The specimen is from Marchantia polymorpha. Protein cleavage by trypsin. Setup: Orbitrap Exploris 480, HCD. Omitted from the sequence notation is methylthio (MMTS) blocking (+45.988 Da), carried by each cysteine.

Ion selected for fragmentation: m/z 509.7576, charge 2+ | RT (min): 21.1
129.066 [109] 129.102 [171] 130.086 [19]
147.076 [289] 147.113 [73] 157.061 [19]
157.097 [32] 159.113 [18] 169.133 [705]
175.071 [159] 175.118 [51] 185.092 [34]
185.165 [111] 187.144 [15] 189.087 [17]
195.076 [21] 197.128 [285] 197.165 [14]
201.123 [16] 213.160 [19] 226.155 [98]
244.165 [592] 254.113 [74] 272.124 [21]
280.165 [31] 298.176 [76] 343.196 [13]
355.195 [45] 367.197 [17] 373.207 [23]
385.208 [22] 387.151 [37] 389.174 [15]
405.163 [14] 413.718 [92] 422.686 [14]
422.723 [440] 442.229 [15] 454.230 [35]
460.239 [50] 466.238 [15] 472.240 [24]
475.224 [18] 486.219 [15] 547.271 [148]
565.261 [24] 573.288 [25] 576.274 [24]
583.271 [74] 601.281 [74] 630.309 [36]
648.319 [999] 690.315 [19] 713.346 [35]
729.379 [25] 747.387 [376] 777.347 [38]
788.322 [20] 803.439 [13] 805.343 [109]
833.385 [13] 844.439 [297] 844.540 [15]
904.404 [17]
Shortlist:
- SSPVTSSEPK, 99%
PTMs: none; Elemental formula: C42H71N11O18; Theoretical neutral mass: 1017.4979 Da; Error: +2.7 ppm; Bond coverage: 9 of 9; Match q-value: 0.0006; Neutral mass: 1017.501 Da
Interpreted peaks:
129.102 → y1-18
130.086 → y1-17
147.076 → a2
147.113 → y1
157.061 → b2-18
157.097 → int SP-28
169.133 → int PV-28
175.071 → b2
185.092 → int SP
189.087 → int TS
197.128 → int PV
201.123 → int VT
226.155 → y2-18
244.165 → y2
254.113 → b3-18
272.124 → b3
280.165 → int PVT-18
298.176 → int PVT
355.195 → y3-18
373.207 → y3
385.208 → int SPVT
405.163 → int TSSE
413.718 → y8-18^2
422.723 → y8^2
442.229 → y4-18
454.230 → b5-18
460.239 → y4
466.238 → y9^2
472.240 → b5
547.271 → y5
601.281 → int PVTSSE
630.309 → y6-18
648.319 → y6
729.379 → y7-18
747.387 → y7
844.439 → y8